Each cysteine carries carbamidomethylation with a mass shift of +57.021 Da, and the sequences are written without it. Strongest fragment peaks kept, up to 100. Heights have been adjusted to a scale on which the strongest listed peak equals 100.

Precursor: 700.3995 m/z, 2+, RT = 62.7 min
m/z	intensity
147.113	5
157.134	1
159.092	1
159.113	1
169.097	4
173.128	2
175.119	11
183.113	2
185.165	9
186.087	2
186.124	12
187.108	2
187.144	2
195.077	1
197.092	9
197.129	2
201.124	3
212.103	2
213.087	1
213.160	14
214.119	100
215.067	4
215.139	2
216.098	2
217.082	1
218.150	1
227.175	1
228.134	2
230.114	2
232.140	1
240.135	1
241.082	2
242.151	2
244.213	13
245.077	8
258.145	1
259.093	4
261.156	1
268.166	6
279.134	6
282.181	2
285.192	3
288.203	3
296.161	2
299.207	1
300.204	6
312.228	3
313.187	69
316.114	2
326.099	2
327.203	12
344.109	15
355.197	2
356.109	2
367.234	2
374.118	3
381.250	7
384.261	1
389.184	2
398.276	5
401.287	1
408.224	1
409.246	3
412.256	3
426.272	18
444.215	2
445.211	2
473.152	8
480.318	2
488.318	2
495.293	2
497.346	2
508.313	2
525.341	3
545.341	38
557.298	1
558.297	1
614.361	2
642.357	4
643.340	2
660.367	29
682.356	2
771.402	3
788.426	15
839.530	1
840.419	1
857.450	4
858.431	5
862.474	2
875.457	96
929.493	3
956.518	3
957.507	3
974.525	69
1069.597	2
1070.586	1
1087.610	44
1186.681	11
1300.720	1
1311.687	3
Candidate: VNVLVSQN(deam)GSLLR
Confidence: 0.99
Formula: C60H106N18O20
Monoisotopic mass: 1398.7831 Da
Mass error: +1.0 ppm
Share of listed intensity explained: 80%
Bonds covered: 12 of 12
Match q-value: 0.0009
Protein match: AP-1 complex subunit mu-2, putative (EHI_124460, A0A8U0WP62)
Residues: 179-191
Measured neutral mass: 1398.784 Da
Matched peaks:
159.113,internal VS-CO
169.097,internal VS-H2O
173.128,internal SL-CO
175.119,y1
183.113,internal SL-H2O
185.165,internal VL-CO
186.124,a2
187.108,internal VS
197.092,b2-NH3
201.124,internal SL
213.160,internal VL
214.119,b2
216.098,internal SQ
227.175,internal LL
240.135,internal GSL-H2O
258.145,internal GSL
285.192,a3
288.203,y2
296.161,b3-NH3
312.228,internal VLV
313.187,b3
327.203,internal NVL
384.261,y3-NH3
398.276,a4
401.287,y3
409.246,b4-NH3
426.272,b4
488.318,y4
497.346,a5
508.313,b5-NH3
525.341,b5
545.341,y5
642.357,y6-H2O
643.340,y6-NH3
660.367,y6
771.402,y7-NH3
788.426,y7
857.450,y8-H2O
858.431,y8-NH3
875.457,y8
956.518,y9-H2O
957.507,y9-NH3
974.525,y9
1069.597,y10-H2O
1070.586,y10-NH3
1087.610,y10
1186.681,y11
1300.720,y12

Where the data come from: Source organism: Entamoeba histolytica HM-1:IMSS. Recorded for this sample: strain: HM-1:IMSS; material: trophozoites; genotype: HA-EhRacM overexpression; treatment: DSP crosslinking; medium: BIS medium; extract: anti-HA co-immunoprecipitation eluate. Proteins were proteolysed with trypsin. Note that the instrument was Orbitrap Fusion Lumos.